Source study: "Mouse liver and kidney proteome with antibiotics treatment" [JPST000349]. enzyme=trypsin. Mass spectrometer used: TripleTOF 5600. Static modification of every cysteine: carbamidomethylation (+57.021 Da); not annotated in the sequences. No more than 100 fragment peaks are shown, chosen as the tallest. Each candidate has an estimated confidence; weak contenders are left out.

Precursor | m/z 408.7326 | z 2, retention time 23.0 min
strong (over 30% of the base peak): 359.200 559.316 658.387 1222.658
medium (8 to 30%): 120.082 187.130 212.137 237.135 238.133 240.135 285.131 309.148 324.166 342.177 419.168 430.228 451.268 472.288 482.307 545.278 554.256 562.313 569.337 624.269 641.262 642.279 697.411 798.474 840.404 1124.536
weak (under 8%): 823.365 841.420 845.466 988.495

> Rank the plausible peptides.
GTVSLPSR, 99%

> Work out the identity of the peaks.
240.135 b3-H2O | 342.177 y3-NH3 | 359.200 y3 | 472.288 y4 | 559.316 y5 | 658.387 y6

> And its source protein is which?
Heme A synthase COX15 (Cox15, Q8BJ03), residues 59 to 66.

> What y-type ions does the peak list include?
y3, y4, y5 and y6.

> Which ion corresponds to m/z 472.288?
That's y4 at m/z 472.288, in other words the last 4 residues (LPSR), charge 1+.